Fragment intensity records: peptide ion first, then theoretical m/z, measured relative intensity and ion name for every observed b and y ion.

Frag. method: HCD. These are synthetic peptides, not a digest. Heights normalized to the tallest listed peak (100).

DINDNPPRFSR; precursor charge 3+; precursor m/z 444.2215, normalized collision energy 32
175.12	5	y1
229.12	5	b2
262.15	1	y2
283.16	1	y4^2
331.69	2	y5^2
380.22	27	y6^2
409.22	4	y3
437.24	67	y7^2
494.75	12	y8^2
535.26	1	b9^2
551.77	100	y9^2
608.32	1	y10^2
662.37	1	y5
759.43	2	y6

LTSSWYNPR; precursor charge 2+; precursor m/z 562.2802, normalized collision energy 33
175.12	39	y1
215.14	49	b2
272.17	29	y2
368.18	6	y5^2
386.21	15	y3
411.70	6	y6^2
549.28	52	y4
735.36	54	y5
822.39	26	y6
909.42	100	y7
1010.47	21	y8

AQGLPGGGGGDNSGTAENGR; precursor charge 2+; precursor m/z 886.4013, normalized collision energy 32
175.12	1	y1
200.10	22	b2
232.14	3	y2
257.12	63	b3
346.18	7	y3
370.21	5	b4
475.23	4	y4
546.26	5	y5
596.25	1	y13^2
624.76	1	y14^2
647.31	2	y6
653.27	2	y15^2
701.80	100	y16^2
704.33	7	y7
758.34	2	y17^2
791.36	6	y8
905.41	14	y9
1020.43	2	y10
1077.46	3	y11
1134.48	4	y12
1191.50	5	y13
1248.52	6	y14
1305.54	10	y15
1402.59	74	y16
1572.70	3	y18

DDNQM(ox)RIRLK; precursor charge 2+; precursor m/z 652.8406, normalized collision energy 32
147.11	5	y1
231.06	5	b2
260.20	6	y2
345.10	4	b3
416.30	7	y3
473.16	5	b4
480.79	4	y7^2
523.25	19	b8^2
529.38	10	y4
537.81	100	y8^2
579.79	10	b9^2
595.33	60	y9^2
889.38	4	b7

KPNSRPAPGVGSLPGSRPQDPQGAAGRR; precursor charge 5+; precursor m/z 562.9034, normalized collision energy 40
130.09	1	y3^3
166.11	1	y2^2
175.12	16	y1
194.62	1	y3^2
226.15	2	b2
230.14	1	y4^2
265.66	1	y5^2
292.17	1	b5^2
294.17	3	y6^2
331.22	1	y2
340.20	1	b3
358.20	3	y7^2
376.21	1	b7^2
384.87	1	y11^3
388.24	1	y3
406.73	100	y8^2
424.74	4	b8^2
427.23	1	b4
453.25	3	b9^2
459.28	2	y4
464.24	1	y9^2
465.91	1	y13^3
484.92	1	y14^3
502.79	1	b10^2
517.27	12	y15^3
530.32	1	y5
531.30	2	b11^2
554.96	2	y16^3
574.81	3	b12^2
576.80	3	y11^2
583.33	1	b5
583.97	1	y17^3
587.34	5	y6
602.98	3	y18^3
631.35	1	b13^2
636.00	1	y19^3
655.01	1	y20^3
667.02	1	b20^3
687.36	1	y21^3
698.36	2	y13^2
699.37	1	b21^3
711.04	1	y22^3
715.40	1	y7
726.87	1	y14^2
743.39	1	y23^3
751.42	1	b7
751.91	1	b16^2
775.40	12	y15^2
795.43	3	y24^3
812.45	6	y8
824.44	1	y25^3
831.94	1	y16^2
848.47	2	b8
862.45	1	y26^3
875.46	1	y17^2
879.46	1	b27^3
903.97	2	y18^2
905.50	1	b9
927.48	1	y9
1030.54	1	y21^2
1148.62	1	b12
1152.59	1	y11
1261.70	1	b13